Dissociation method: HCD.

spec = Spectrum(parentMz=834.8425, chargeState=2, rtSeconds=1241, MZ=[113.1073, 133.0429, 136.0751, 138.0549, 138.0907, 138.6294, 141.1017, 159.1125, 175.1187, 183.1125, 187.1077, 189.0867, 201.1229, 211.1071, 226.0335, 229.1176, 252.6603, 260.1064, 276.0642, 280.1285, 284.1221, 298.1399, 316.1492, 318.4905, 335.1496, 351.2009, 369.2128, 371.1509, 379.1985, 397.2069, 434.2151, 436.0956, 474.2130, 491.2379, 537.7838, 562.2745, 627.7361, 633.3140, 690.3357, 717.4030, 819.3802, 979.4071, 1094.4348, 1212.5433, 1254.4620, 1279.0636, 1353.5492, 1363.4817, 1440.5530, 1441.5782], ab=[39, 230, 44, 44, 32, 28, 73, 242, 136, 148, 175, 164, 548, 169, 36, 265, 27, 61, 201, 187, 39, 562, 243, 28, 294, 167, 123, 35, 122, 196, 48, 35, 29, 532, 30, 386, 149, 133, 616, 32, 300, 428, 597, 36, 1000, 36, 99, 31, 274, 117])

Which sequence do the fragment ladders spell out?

With m/z 834.8425 and charge 2+, the precursor has a neutral mass of 1667.670 Da.

y series, reading in from the C-terminus, initial value water plus a proton (19.018):
y1 175.1187: +156.1009 = R
y2 335.1496: +160.0309 = C(+57.02)
y3 434.2151: +99.0655 = V
y4 491.2379: +57.0228 = G
y5 562.2745: +71.0366 = A
y6 633.3140: +71.0395 = A
y7 690.3357: +57.0217 = G
y8 819.3802: +129.0445 = E
y9 979.4071: +160.0269 = C(+57.02)
y10 1094.4348: +115.0277 = D
y11 1254.4620: +160.0272 = C(+57.02)
y? 1440.5530: +186.0910 = possibly W, or S + V (order not shown)
Remainder from the last y ion to MH+: 228.12 = possibly D + L/I, or E + V (order not shown)

b series, read from the N-terminus, beginning at a proton (1.007):
b2 229.1176: +228.1103 = possibly D + L/I, or E + V, or M + P (order not shown)
b3 316.1492: +87.0316 = S

Across the two ladders, b 316.1492 to the complement of y 1254.4620: 99.07 = V

So far the sequence reads <gap 228.1103>SVC(cam)DC(cam)EGAAGVC(cam)R, with masses in place of the unread parts.

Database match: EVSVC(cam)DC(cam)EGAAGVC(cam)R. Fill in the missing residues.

228.1103: EV, 228.111 by calculation
Its calculated mass is 1667.670 Da, and the precursor gives 1667.670.

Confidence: 0.99
Peak annotations: 1254.4620 = y11, 690.3357 = y7, 1094.4348 = y10, 298.1399 = b3-H2O, 201.1229 = a2, 491.2379 = y4, 979.4071 = y9, 562.2745 = y5, 819.3802 = y8, 335.1496 = y2, 1440.5530 = y13, 229.1176 = b2, 316.1492 = b3, 159.1125 = int(VS-CO), 133.0429 = Imm-C(cam), 276.0642 = int(C(cam)D), 397.2069 = b4-H2O, 187.1077 = int(VS), 211.1071 = b2-H2O, 627.7361 = y11^2, 175.1187 = y1, 633.3140 = y6, 260.1064 = int(VC(cam)), 434.2151 = y3, 436.0956 = int(C(cam)DC(cam)), 474.2130 = y4-NH3